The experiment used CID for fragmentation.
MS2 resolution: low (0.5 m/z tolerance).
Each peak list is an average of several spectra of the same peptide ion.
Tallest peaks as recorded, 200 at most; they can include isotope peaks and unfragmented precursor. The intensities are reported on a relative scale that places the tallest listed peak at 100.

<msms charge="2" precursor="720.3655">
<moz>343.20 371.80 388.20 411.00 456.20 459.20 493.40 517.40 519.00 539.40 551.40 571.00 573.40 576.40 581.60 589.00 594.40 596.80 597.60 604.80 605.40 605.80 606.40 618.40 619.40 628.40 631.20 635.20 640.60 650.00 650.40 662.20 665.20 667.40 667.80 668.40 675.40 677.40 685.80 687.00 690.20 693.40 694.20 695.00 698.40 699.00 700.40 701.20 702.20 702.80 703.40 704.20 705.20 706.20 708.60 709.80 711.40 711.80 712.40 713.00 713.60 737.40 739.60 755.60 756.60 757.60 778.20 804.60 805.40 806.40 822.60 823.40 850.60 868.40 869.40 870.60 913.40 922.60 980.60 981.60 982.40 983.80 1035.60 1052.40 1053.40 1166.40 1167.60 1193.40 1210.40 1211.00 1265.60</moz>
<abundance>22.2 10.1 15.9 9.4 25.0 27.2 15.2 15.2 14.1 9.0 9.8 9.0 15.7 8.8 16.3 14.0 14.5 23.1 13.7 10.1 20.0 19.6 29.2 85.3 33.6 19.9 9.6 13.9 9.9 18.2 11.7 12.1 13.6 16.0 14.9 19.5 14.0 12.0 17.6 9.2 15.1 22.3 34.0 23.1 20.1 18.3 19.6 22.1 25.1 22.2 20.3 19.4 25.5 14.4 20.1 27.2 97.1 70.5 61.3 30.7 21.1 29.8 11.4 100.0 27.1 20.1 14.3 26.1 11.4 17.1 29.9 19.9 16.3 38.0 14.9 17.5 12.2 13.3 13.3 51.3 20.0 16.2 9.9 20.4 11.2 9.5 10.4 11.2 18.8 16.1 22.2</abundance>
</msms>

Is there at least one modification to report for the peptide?
No, there is none to report.

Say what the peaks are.
y3+ +NVR 388.20; y4+ +E 517.40; y5+ +T 618.40; y6+ +H 755.60; y7+ +L 868.40; y8+ +L 981.60; b4+ 459.20; b7+ +LLH 822.60; b11+ 1265.60; b6-H2O+ 667.40; b6-NH3+ 668.40; b9-NH3+ 1035.60; prec-H2O++ 711.40; y5+ M+1 619.40; y6+ M+1 756.60; b7+ M+1 823.40; y7+ M+1 869.40; y8+ M+1 982.40

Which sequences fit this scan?
1. TQNDLLHTENVR	0.99

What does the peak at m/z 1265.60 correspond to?
You are looking at b11+ at m/z 1265.60, which corresponds to the first 11 residues (TQNDLLHTENV), charge 1+.